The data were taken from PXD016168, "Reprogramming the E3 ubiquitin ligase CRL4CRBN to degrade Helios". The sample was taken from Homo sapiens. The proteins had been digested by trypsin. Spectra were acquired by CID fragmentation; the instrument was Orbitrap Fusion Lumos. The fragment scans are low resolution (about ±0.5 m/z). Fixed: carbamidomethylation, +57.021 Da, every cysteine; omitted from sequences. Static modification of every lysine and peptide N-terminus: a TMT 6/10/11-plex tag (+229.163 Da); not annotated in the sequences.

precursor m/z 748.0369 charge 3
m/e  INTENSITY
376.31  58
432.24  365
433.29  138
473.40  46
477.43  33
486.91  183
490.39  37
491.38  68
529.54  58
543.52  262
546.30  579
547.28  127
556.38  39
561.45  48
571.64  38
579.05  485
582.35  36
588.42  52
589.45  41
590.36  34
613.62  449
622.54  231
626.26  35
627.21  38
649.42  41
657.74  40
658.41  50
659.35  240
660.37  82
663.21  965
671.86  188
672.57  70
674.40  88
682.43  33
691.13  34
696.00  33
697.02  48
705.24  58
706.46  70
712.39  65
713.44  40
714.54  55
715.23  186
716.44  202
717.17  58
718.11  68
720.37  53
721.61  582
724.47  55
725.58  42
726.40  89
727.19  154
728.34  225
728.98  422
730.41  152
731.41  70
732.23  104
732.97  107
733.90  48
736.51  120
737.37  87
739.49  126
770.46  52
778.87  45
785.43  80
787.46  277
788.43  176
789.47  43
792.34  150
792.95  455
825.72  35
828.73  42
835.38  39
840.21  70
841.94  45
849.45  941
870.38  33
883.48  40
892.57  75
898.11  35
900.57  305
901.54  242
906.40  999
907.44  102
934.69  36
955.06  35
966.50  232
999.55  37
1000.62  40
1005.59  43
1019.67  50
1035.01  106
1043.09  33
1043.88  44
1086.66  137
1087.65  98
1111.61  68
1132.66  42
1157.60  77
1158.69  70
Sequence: SDHGGCELASVLQLNPCR, high
Molecular formula: C89[13C]4H153N28[15N]O31S2; Calculated monoisotopic mass: 2241.0833 Da; Taxon: Homo sapiens; Neutral mass: 2241.089 Da
Marked peaks: 546.30 is y(4), 659.35 is y(5), 787.46 is y(6), 900.57 is y(7), 999.55 is y(8), 1086.66 is y(9), 1157.60 is y(10), 626.26 is b(4), 486.91 is b(7)^2+, 543.52 is b(8)^2+, 579.05 is b(9)^2+, 622.54 is b(10)^2+, 671.86 is b(11)^2+, 728.34 is b(12)^2+, 792.34 is b(13)^2+, 883.48 is y(7)-NH3, 432.24 is y(3) or b(2), 906.40 is y(16)^2+ or b(15)^2+, 547.28 is y(4) 13C, 660.37 is y(5) 13C, 788.43 is y(6) 13C, 1087.65 is y(9) 13C, 1158.69 is y(10) 13C